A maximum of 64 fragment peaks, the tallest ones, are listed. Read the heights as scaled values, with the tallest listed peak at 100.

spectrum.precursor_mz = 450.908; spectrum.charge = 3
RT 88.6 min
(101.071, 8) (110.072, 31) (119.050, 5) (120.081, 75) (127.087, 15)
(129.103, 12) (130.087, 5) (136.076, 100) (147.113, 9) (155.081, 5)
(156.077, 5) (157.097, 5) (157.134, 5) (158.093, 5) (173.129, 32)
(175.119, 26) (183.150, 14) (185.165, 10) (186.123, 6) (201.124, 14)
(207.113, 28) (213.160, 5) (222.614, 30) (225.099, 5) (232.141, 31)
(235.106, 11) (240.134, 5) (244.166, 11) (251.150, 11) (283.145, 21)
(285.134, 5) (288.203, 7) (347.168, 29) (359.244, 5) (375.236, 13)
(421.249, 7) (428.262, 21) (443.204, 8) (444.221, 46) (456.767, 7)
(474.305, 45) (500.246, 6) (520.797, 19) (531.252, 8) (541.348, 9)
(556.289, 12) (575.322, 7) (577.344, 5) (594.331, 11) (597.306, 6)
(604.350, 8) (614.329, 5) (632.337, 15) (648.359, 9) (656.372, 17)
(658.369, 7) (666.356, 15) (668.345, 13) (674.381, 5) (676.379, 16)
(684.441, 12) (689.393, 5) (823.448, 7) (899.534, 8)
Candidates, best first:
1) YFGAAK(+57.02)DLPGVR [0.90]
Modifications: carbamidomethylation on K6
Chemical formula: C62H95N17O17
Calculated mass: 1349.7092 Da
Explained intensity: 33%
Peaks accounted for: y1 175.12, y4 428.26, y5 541.35, y6 656.37, y7(2+) 421.25, y8(2+) 456.77, y10(2+) 520.80, y11(2+) 594.33, y1-NH3 158.09, a2 283.15, Imm-F 120.08, Imm-Y 136.08

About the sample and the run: A survey of the proteomes of about 100 taxonomically diverse organisms from all kingdoms of life (bacteria, archaea, protists, fungi, plants, animals), measured with one standardized workflow using a microstructured chromatography column. Eukaryotic digests were split into 8 high-pH reversed-phase fractions, while prokaryotes were measured as single runs. The data are used to compare proteome composition across species and to train peptide property prediction. Sample conditions: organism: Gallus gallus; fraction: high-pH fraction 7. Digestion of the proteins employed trypsin. Tandem mass spectra were obtained on Q Exactive by means of HCD fragmentation.